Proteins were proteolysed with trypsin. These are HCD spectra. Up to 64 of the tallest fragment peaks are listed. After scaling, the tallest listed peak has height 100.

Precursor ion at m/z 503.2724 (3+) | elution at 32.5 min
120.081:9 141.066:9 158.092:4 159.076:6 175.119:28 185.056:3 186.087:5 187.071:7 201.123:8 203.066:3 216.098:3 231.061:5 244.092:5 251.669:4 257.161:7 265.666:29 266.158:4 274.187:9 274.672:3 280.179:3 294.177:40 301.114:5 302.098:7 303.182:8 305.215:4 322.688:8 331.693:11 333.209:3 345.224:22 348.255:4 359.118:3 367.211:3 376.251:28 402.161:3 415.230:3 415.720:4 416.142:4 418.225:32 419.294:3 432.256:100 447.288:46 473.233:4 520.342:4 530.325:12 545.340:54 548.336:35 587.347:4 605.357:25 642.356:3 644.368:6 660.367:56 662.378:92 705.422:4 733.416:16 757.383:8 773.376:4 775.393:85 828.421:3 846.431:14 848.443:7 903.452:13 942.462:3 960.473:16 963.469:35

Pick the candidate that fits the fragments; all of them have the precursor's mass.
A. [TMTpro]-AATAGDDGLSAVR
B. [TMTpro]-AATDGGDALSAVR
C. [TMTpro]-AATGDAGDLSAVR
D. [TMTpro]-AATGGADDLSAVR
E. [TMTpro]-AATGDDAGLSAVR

Answer: D ([TMTpro]-AATGGADDLSAVR). Series b and y, matched ions: 10 for A, 10 for B, 14 for C, 18 for D and 12 for E.

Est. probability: 99%
Peak annotations: 175.119 y1 +R, 274.187 y2 +V, 345.224 y3 +A, 432.256 y4 +S, 545.340 y5 +L, 660.367 y6 +D, 775.393 y7 +D, 846.431 y8 +A, 903.452 y9 +G, 960.473 y10 +G, 376.251 b1 +[TMTpro]-A, 447.288 b2 +A, 548.336 b3 +T, 605.357 b4 +G, 662.378 b5 +G, 733.416 b6 +A, 848.443 b7 +D, 963.469 b8 +D, 158.092 y1-NH3, 257.161 y2-NH3, 415.230 y4-NH3, 642.356 y6-H2O, 757.383 y7-H2O, 828.421 y8-H2O, 942.462 y10-H2O, 530.325 b3-H2O, 587.347 b4-H2O, 644.368 b5-H2O, 348.255 a1, 419.294 a2, 520.342 a3, 705.422 a6, 141.066 int(TG-H2O), 159.076 int(TG), 186.087 int(GGA), 187.071 int(AD), 201.123 int(LS), 203.066 int(DD-CO), 216.098 int(TGG), 231.061 int(DD), 244.092 int(GAD), 301.114 int(GGAD), 302.098 int(ADD), 359.118 int(GADD), 305.215 whole tag